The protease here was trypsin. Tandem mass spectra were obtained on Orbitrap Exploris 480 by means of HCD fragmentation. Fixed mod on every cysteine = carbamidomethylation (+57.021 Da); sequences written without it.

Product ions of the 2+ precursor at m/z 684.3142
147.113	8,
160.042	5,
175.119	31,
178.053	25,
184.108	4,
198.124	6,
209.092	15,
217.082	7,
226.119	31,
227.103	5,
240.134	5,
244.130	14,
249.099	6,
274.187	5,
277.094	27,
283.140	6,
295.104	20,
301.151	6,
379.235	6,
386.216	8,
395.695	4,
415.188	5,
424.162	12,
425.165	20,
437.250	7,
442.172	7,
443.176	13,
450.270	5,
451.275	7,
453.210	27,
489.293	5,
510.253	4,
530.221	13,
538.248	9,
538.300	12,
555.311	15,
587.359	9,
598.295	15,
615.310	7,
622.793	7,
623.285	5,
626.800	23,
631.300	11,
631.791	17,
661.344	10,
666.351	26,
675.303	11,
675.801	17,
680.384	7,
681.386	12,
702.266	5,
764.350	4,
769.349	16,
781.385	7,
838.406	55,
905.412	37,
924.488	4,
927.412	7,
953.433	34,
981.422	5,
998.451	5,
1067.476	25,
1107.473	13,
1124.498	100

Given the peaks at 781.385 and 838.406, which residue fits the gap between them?
Between the peaks lies a gap of 57.021, matching glycine (G), for which the residue mass is 57.021.

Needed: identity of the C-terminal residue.
Residue: arginine (R).

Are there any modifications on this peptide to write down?
Negative.

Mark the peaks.
175.12 y1; 226.12 b2-H2O; 227.10 b2-NH3; 244.13 b2; 274.19 y2; 283.14 b3-H2O; 301.15 b3; 437.25 y3; 530.22 b5; 538.30 y4; 626.80 y11 2+; 666.35 y5; 675.30 parent-H2O 2+; 675.80 parent-NH3 2+; 702.27 b7; 781.39 y6; 838.41 y7; 953.43 y8; 1067.48 y9; 1107.47 y10-NH3; 1124.50 y10

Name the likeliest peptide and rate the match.
1. DKGNDGDQTYVR 0.99

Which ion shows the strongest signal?
m/z 1124.498 is due to y10, that is, the last 10 residues (GNDGDQTYVR), charge 1+.

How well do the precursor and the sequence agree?
From the calculated m/z, 684.3129, an error of +1.8 ppm follows.

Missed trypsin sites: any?
The missed-cleavage count is 1, with no cut after K2.

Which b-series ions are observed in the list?
b2, b3, b5 and b7.